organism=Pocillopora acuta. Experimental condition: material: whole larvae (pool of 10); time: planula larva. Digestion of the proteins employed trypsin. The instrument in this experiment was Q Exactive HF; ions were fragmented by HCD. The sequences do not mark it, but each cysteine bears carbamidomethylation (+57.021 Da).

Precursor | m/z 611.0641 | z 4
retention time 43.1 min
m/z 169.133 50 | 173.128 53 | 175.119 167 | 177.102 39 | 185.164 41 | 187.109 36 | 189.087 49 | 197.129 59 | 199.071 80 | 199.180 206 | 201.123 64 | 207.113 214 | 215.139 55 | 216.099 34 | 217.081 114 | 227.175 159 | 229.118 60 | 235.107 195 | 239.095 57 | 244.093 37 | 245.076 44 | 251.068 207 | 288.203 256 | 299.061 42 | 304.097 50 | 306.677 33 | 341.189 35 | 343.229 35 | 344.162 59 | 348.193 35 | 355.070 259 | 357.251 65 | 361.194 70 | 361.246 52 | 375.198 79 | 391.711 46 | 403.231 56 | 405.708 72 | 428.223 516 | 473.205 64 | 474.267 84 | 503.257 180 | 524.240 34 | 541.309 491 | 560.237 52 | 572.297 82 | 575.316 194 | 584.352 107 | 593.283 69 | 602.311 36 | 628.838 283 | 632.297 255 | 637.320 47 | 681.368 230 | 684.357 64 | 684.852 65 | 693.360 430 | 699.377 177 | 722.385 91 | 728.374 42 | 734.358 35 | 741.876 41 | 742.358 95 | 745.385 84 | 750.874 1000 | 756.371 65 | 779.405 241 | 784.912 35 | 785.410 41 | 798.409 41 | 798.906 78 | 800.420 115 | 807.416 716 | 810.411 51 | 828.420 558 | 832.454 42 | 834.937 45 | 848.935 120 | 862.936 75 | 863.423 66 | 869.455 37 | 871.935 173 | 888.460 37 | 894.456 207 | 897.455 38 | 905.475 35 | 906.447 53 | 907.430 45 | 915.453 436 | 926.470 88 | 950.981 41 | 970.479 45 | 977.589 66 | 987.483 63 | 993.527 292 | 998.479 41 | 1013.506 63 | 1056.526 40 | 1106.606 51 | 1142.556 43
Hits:
1) RVGDIASELDELRNQLEQAER	confident, 99%
PTMs: none
Monoisotopic mass: 2440.2306 Da
Error: -1.4 ppm
Matched intensity: 60%
Backbone bonds with an ion: 15 of 20
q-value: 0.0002
Measured neutral mass: 2440.227 Da
Annotated peaks: y_1 at 175.119, int SE-CO at 189.087, int SE-H2O at 199.071, int DI-CO at 201.123, int SE at 217.081, int DI at 229.118, int DE at 245.076, b_6 2+ at 306.677, b_7-H2O 2+ at 341.189, y_3 at 375.198, b_8-H2O 2+ at 405.708, b_4 at 428.223, y_4 at 503.257, b_5 at 541.309, y_9 2+ at 572.297, y_10 2+ at 628.838, y_5 at 632.297, b_7-H2O at 681.368, y_11-H2O 2+ at 684.357, y_11-NH3 2+ at 684.852, y_11 2+ at 693.360, b_7 at 699.377, y_12-NH3 2+ at 742.358, y_6 at 745.385, y_12 2+ at 750.874, y_13-H2O 2+ at 798.409, y_13-NH3 2+ at 798.906, a_8 at 800.420, y_13 2+ at 807.416, b_8-H2O at 810.411, b_8 at 828.420, b_15 2+ at 848.935, y_14-H2O 2+ at 862.936, y_14-NH3 2+ at 863.423, y_14 2+ at 871.935, b_16 2+ at 905.475, y_15-H2O 2+ at 906.447, y_15 2+ at 915.453, y_8 at 987.483, b_10 at 1056.526
Likely also present: AYLPVM(+15.99)ESFGFTADLR [z=3] - b_2 at 235.107, y_2 at 288.203, b_3 at 348.193, y_3 at 403.231, y_4 at 474.267, y_5 at 575.316, y_6 at 722.385, y_7 at 779.405, y_8 at 926.470, y_9 at 1013.506